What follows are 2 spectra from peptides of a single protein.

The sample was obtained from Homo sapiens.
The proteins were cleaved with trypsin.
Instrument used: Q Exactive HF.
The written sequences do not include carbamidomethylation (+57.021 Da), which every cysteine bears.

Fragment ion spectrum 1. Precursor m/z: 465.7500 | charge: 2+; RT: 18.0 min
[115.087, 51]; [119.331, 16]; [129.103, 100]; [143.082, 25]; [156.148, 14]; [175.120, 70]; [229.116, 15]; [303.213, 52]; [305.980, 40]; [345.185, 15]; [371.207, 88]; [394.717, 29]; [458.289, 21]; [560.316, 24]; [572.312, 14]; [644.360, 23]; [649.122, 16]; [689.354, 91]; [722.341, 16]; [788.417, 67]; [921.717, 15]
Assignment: AAVEQEKR, probability 90%
Fragment annotation: 115.087: a2, 143.082: b2, 175.120: y1, 303.213: y2, 345.185: y5++, 394.717: y6++, 560.316: y4, 689.354: y5, 788.417: y6

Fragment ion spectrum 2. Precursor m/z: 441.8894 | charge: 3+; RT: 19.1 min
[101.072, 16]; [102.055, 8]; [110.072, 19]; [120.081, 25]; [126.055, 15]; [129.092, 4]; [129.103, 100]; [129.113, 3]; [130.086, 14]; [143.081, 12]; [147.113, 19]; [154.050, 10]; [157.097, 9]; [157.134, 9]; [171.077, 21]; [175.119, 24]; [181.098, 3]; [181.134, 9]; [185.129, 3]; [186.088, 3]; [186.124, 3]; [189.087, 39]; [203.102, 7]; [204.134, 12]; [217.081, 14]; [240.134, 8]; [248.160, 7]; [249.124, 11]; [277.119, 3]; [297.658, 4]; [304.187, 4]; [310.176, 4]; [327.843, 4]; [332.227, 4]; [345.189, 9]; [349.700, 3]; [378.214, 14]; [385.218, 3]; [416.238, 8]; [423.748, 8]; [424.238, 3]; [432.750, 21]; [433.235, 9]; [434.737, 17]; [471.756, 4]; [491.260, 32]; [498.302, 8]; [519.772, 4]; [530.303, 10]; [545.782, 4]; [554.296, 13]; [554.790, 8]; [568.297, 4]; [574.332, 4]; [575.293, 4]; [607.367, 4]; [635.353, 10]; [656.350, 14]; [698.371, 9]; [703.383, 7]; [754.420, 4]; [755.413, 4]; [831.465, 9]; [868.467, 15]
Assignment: SEFEKENQKGK, probability 99%
Fragment annotation: 101.072: Imm-Q, 102.055: Imm-E, 120.081: Imm-F, 129.103: y1-H2O, 130.086: y1-NH3, 147.113: y1, 186.124: y2-H2O, 189.087: a2, 204.134: y2, 217.081: b2, 332.227: y3, 416.238: y7++, 471.756: y8-H2O++, 545.782: y9-NH3++, 554.296: y9++, 574.332: y5, 703.383: y6, 831.465: y7

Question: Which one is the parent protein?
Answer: Early endosome antigen 1 (EEA1, Q15075).

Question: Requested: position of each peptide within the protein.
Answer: SEFEKENQKGK (874-884), AAVEQEKR (1184-1191).

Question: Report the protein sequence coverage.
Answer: The peptides cover 19 of the 1411 residues, i.e. 1%.